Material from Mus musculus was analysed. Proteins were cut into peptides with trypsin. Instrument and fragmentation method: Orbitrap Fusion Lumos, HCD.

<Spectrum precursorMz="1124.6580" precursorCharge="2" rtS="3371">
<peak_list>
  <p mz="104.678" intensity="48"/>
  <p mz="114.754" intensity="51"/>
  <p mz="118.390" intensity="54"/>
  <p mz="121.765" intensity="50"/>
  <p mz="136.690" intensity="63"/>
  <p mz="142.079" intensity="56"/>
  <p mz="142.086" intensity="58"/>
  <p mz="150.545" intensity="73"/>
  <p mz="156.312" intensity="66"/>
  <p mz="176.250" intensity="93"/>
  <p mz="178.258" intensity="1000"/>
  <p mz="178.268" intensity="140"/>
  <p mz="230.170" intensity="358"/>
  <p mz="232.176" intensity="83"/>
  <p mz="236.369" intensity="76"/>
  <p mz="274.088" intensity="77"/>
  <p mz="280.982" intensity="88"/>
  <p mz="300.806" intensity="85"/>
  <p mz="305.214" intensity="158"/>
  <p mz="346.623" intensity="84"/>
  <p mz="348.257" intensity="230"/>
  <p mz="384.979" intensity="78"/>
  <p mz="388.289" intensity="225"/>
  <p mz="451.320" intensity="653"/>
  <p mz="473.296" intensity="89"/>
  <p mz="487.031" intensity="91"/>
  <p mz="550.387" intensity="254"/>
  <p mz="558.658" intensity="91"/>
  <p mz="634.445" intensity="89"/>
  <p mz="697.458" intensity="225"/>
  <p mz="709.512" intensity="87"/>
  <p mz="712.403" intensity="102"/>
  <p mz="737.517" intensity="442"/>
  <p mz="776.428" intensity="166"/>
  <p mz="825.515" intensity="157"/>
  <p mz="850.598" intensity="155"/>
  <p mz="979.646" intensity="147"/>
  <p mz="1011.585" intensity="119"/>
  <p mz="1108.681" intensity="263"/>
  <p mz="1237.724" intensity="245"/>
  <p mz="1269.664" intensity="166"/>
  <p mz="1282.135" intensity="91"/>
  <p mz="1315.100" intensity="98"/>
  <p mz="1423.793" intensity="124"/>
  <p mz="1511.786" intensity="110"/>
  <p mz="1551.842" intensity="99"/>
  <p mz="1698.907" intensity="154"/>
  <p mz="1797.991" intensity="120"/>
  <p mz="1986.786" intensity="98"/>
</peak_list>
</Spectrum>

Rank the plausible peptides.
[TMTpro]-K[TMTpro]LEEEGEQFVK[TMTpro]
ID confidence: 99%

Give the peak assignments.
451.320 y1, 550.387 y2, 697.458 y3, 825.515 y4, 1011.585 y6, 1269.664 y8, 1511.786 y10, 737.517 b1, 850.598 b2, 979.646 b3, 1108.681 b4, 1237.724 b5, 1423.793 b7, 712.403 b7 2+, 1551.842 b8, 776.428 b8 2+, 1698.907 b9, 1797.991 b10, 709.512 a1, 305.214 whole tag